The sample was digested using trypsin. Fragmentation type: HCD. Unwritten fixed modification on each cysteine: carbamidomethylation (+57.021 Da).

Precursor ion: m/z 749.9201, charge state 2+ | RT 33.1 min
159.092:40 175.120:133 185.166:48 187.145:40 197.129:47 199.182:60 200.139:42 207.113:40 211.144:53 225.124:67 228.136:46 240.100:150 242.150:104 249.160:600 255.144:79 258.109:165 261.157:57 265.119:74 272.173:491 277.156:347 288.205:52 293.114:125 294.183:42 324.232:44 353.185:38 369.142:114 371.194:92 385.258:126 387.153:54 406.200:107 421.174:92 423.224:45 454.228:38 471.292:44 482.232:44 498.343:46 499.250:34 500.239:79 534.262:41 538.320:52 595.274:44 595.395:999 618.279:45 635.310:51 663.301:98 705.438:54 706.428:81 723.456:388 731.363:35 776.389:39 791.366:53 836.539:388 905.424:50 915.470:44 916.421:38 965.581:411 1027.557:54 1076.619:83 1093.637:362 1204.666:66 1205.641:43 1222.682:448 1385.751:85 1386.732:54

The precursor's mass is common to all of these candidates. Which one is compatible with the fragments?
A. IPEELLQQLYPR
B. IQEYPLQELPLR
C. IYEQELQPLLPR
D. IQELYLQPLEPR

Pick C, IYEQELQPLLPR.

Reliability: very high
Marked peaks: 175.12 [y1], 272.17 [y2], 385.26 [y3], 498.34 [y4], 595.40 [y5], 723.46 [y6], 836.54 [y7], 965.58 [y8], 1093.64 [y9], 1222.68 [y10], 1385.75 [y11], 277.16 [b2], 406.20 [b3], 534.26 [b4], 663.30 [b5], 776.39 [b6], 255.14 [y2-NH3], 706.43 [y6-NH3], 1076.62 [y9-NH3], 538.32 [y9-H2O^2], 1204.67 [y10-H2O], 249.16 [a2], 635.31 [a5], 211.14 [internal PL], 240.10 [internal EQ-H2O], 242.15 [internal LQ], 258.11 [internal EQ], 265.12 [internal YE-CO], 293.11 [internal YE], 324.23 [internal PLL], 353.19 [internal QEL-H2O], 369.14 [internal EQE-H2O], 371.19 [internal QEL], 387.15 [internal EQE], 421.17 [internal YEQ], 499.25 [internal QELQ], 500.24 [internal EQEL]